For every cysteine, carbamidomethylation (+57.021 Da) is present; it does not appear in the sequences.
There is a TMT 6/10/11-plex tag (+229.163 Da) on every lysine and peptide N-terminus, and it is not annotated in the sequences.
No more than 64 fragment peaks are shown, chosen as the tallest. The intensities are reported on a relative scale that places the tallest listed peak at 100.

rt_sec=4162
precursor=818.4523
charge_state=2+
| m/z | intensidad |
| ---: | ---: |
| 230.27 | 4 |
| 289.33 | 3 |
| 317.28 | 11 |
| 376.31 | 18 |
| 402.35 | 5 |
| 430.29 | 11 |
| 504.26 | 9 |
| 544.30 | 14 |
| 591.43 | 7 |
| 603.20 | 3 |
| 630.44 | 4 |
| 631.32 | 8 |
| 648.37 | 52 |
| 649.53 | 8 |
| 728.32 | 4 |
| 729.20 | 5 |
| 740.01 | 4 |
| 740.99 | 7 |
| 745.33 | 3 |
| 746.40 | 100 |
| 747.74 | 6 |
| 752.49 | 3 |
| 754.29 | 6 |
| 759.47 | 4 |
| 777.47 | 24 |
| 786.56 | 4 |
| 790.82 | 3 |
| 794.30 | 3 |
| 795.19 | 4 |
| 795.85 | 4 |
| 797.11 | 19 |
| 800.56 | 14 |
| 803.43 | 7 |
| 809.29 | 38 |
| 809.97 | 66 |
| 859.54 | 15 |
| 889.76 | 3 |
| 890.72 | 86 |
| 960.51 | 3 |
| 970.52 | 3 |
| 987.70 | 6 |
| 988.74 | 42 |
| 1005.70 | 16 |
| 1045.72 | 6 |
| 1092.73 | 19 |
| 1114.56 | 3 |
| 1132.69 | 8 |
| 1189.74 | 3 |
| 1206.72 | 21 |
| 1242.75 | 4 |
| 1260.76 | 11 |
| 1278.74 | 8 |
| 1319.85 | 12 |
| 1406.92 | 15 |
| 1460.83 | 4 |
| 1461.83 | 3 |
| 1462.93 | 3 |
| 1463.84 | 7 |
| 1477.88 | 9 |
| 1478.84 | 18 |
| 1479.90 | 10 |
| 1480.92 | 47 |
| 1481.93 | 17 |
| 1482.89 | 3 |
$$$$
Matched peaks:
289.33: a1
317.28: b1
376.31: y1
402.35: a2
430.29: b2
504.26: y2
544.30: b3
591.43: y3
630.44: y4-H2O
631.32: b4
648.37: y4
649.53: y4 13C
728.32: b5-H2O
746.40: b5
759.47: y5-H2O
777.47: y5
809.29: prec-H2O 2+
859.54: b6
890.72: y6
960.51: a7
970.52: b7-H2O
987.70: y7-H2O
988.74: b7
1005.70: y7
1045.72: b8
1092.73: y8
1114.56: b9-H2O
1132.69: b9
1189.74: y9-NH3
1206.72: y9
1242.75: b10-H2O
1260.76: b10
1319.85: y10
Rank 1: SLNSDIEGSQK
ID confidence: 0.99
PTMs: only the fixed ones; Molecular formula: C63[13C]8H120N16[15N]2O25; Theoretical neutral mass: 1634.8881 Da; Intensity explained: 65%; Bond coverage: 10 of 10

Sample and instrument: The sample originates from Paratrimastix pyriformis. Sample conditions: material: cells; tmt channels: differential centrifugation subcellular fractions (LOPIT). The proteins underwent trypsin digestion. Fragmentation: CID; instrument: Orbitrap Fusion. MS2 resolution: low (0.5 m/z tolerance).